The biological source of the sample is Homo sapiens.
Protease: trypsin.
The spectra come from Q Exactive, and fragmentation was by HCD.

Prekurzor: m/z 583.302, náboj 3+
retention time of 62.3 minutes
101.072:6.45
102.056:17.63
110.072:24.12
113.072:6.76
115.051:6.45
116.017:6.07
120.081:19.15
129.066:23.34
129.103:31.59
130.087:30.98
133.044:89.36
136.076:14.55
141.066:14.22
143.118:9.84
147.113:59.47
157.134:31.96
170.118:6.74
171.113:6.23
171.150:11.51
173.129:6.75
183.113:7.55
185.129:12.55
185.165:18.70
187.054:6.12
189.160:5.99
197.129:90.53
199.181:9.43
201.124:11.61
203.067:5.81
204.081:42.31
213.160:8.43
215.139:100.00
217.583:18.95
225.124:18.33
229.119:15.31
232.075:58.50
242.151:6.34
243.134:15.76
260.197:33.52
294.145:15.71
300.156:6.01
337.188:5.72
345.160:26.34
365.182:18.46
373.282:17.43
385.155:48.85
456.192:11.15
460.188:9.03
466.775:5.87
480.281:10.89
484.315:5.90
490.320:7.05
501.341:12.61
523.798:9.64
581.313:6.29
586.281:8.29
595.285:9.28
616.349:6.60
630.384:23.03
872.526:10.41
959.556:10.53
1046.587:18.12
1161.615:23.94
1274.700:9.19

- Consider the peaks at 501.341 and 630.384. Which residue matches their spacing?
  With a residue mass of 129.043, glutamate (E) matches the gap of 129.043.

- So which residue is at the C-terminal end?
  That is lysine (K).

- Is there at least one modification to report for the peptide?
  Yes. Modification entry: carbamidomethylation on C3 and a diglycine remnant of ubiquitin on K9.

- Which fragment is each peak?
  y1 +K 147.113
y2 +L 260.197
y3 +L 373.282
y4 +Q 501.341
y5 +E 630.384
y6 +K(gg) 872.526
y7 +S 959.556
y7 2+ 480.281
y8 +S 1046.587
y8 2+ 523.798
y9 +D 1161.615
y9 2+ 581.313
y10 +L 1274.700
b2 +EI 243.134
y1-H2O 129.103
y1-NH3 130.087
y4-NH3 484.315
b2-H2O 225.124
b3-H2O 385.155
b4-H2O 456.192
a1 102.056
a2 215.139
internal ALD 300.156
internal IC(cam)A 345.160
internal C(cam)ALD 460.188
Q immonium 101.072
C(cam) immonium 133.044

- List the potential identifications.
  EIC(cam)ALDSSK(gg)EQLLK - almost certain

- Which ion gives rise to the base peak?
  You are looking at a2 at m/z 215.139, which corresponds to the first 2 residues (EI), charge 1+, minus CO.

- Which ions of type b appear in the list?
  b2.